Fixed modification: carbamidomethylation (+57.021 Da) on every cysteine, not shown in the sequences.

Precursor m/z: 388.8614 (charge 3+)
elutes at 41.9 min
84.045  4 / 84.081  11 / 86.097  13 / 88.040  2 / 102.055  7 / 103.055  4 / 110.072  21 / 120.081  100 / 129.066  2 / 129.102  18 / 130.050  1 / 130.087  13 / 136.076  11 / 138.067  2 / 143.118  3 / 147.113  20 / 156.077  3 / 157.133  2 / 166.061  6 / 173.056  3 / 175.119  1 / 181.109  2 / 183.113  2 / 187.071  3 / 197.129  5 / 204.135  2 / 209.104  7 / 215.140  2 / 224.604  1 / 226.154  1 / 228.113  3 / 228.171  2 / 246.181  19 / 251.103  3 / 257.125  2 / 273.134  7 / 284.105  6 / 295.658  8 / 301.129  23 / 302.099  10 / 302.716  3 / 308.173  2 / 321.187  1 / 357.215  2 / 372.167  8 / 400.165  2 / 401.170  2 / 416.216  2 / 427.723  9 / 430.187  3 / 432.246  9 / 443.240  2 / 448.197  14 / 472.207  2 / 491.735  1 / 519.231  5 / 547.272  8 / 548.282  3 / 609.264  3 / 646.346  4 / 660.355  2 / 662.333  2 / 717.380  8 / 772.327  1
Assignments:
147.113 → y1 +K
246.181 → y2 +V
432.246 → y4 +GE
547.272 → y5 +D
646.346 → y6 +V
717.380 → y7 +A
427.723 → y8²⁺ +H
448.197 → b3 +FYH
224.604 → b3²⁺
519.231 → b4 +A
129.102 → y1-H2O
130.087 → y1-NH3
228.171 → y2-H2O
357.215 → y3-H2O
430.187 → b3-H2O
173.056 → int(DG)
181.109 → int(HA-CO)
187.071 → int(GE)
209.104 → int(HA)
273.134 → int(YH-CO)
301.129 → int(YH)
302.099 → int(DGE)
308.173 → int(HAV)
372.167 → int(YHA)
401.170 → int(VDGE)
84.045 → imm E-H2O
84.081 → imm K-NH3
88.040 → imm D
102.055 → imm E
110.072 → imm H
120.081 → imm F
136.076 → imm Y
Proposed sequence: FYHAVDGEVK
Match confidence: very strong, 99%
PTMs: none
Chemical formula: C54H77N13O16
Calculated mass: 1163.5611 Da
Mass error: +1.1 ppm
Intensity explained: 79%
Cleavages seen: 7 of 9
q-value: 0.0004
Neutral mass: 1163.562 Da

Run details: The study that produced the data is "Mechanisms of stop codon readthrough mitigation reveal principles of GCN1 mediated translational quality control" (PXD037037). The study's record names Caenorhabditis elegans and Homo sapiens. The digesting enzyme was trypsin. The measurements used Q Exactive HF as the mass spectrometer and HCD for fragmentation.